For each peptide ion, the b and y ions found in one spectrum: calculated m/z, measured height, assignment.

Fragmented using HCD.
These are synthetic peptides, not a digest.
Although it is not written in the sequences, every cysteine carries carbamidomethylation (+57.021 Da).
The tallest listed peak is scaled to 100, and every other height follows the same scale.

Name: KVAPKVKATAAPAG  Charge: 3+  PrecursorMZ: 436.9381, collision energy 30
147.076 2 y2
228.171 7 b2
244.129 39 y3
299.208 9 b3
315.166 2 y4
396.261 2 b4
411.782 1 b8^2
462.305 1 b9^2
497.824 6 b10^2
533.343 100 b11^2
581.869 2 b12^2
617.388 1 b13^2
623.424 2 b6
822.556 1 b8

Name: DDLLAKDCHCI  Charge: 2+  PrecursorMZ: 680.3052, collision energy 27
231.061 15 b2
292.133 54 y2
344.145 100 b3
429.191 15 y3
452.194 15 y7^2
457.229 31 b4
508.736 38 y8^2
528.266 15 b5
534.743 23 b9^2
565.278 69 y9^2
589.222 31 y4
614.758 77 b10^2
622.792 23 y10^2
704.249 31 y5
771.388 23 b7
832.344 46 y6
903.381 92 y7
1016.465 31 y8
1068.478 31 b9

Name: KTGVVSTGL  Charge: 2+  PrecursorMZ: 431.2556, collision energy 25
132.102 55 y1
189.123 100 y2
230.150 5 b2
287.171 2 b3
290.171 35 y3
365.708 6 b8^2
377.203 46 y4
386.240 40 b4
476.271 27 y5
485.308 75 b5
572.340 30 b6
575.340 1 y6
632.361 2 y7
673.388 65 b7
730.409 80 b8

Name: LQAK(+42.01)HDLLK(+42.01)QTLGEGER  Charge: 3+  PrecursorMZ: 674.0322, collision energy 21
242.150 11 b2
361.183 6 y3
445.222 5 y8^2
490.226 6 y4
530.275 17 y9^2
547.247 100 y5
566.330 47 b9^2
630.359 48 b10^2
660.331 61 y6
680.883 65 b11^2
737.425 18 b12^2
761.379 51 y7
830.457 6 b14^2
848.462 13 b7
889.437 36 y8
889.973 18 y15^2
961.547 24 b8
1059.543 11 y9
1131.652 17 b9

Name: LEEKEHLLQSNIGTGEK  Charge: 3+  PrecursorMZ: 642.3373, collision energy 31
147.113 20 y1
243.134 3 b2
276.155 5 y2
315.161 3 b5^2
333.177 19 y3
372.177 2 b3
383.690 100 b6^2
434.225 14 y4
440.232 64 b7^2
467.235 5 y9^2
491.246 62 y5
496.774 25 b8^2
500.271 4 b4
523.777 5 y10^2
560.803 25 b9^2
604.330 28 y6
629.314 19 b5
648.849 14 y12^2
661.341 19 b11^2
713.370 7 y13^2
717.883 6 b12^2
718.373 33 y7
746.394 5 b13^2
766.373 91 b6
805.405 90 y8
879.457 29 b7
889.950 10 b16^2
933.464 76 y9
992.541 17 b8
1046.548 66 y10
1120.600 2 b9
1159.632 15 y11

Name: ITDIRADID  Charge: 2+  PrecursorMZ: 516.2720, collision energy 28
134.045 10 y1
215.139 29 b2
247.129 5 y2
330.166 3 b3
393.211 9 b7^2
589.294 9 y5
670.388 3 b6
702.378 49 y6
785.415 44 b7
817.405 100 y7
898.499 10 b8
918.453 100 y8